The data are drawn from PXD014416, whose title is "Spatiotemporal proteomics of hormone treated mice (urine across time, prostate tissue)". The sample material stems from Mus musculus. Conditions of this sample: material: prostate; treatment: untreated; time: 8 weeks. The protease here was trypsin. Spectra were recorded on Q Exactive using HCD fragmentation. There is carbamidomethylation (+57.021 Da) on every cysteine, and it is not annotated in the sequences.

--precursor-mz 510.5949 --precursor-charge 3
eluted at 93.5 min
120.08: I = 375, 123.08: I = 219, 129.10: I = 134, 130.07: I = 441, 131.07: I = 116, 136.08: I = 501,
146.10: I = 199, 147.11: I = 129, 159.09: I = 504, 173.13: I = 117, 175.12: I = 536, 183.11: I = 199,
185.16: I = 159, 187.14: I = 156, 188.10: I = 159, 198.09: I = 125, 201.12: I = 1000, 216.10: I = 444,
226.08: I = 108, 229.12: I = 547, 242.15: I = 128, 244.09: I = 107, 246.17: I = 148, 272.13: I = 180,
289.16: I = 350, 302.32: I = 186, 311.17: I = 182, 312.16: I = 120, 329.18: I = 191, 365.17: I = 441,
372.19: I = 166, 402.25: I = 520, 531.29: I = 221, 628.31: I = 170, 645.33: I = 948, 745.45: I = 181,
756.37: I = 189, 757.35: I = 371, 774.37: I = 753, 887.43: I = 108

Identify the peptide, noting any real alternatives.
NTIQWLENELNR - confident

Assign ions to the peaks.
  175.12 y1 +R
  289.16 y2 +N
  402.25 y3 +L
  531.29 y4 +E
  645.33 y5 +N
  774.37 y6 +E
  216.10 b2 +NT
  329.18 b3 +I
  272.13 y2-NH3
  756.37 y6-H2O
  757.35 y6-NH3
  198.09 b2-H2O
  311.17 b3-H2O
  312.16 b3-NH3
  188.10 a2
  226.08 int(EN-H2O)
  242.15 int(IQ)
  244.09 int(EN)
  159.09 immonium W